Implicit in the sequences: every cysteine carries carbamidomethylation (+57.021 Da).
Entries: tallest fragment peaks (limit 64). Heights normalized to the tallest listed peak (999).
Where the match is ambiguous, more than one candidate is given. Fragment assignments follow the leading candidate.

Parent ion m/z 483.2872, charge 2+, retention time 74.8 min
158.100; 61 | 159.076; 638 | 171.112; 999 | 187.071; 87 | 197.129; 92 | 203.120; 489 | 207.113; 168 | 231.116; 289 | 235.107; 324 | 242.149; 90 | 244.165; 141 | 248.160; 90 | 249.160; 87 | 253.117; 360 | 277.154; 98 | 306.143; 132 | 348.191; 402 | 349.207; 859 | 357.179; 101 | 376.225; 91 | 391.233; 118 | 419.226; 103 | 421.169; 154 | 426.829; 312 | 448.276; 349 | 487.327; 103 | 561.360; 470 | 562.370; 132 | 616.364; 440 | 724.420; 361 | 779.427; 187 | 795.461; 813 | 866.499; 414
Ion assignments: 248.16 y2, 349.21 y3, 448.28 y4, 561.36 y5, 724.42 y6, 795.46 y7, 866.50 y8, 171.11 b2, 242.15 b3, 207.11 int AY-CO, 235.11 int AY, 249.16 int YL-CO, 277.15 int YL, 306.14 int AAY, 348.19 int AYL, 376.23 int YLV, 419.23 int AAYL
Best match: VAAYLVTTK (confidence 0.99)
Calculated mass: 964.5593 Da
Mass error: +0.5 ppm
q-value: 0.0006
Observed mass: 964.560 Da

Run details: Experimental condition: organism: Trichodesmium; material: colonies of mixed morphology; setting: open ocean surface, subtropical Atlantic; extract: SDS protein extract, tryptic digest. Protease used: trypsin. For these measurements the instrument was Q Exactive HF.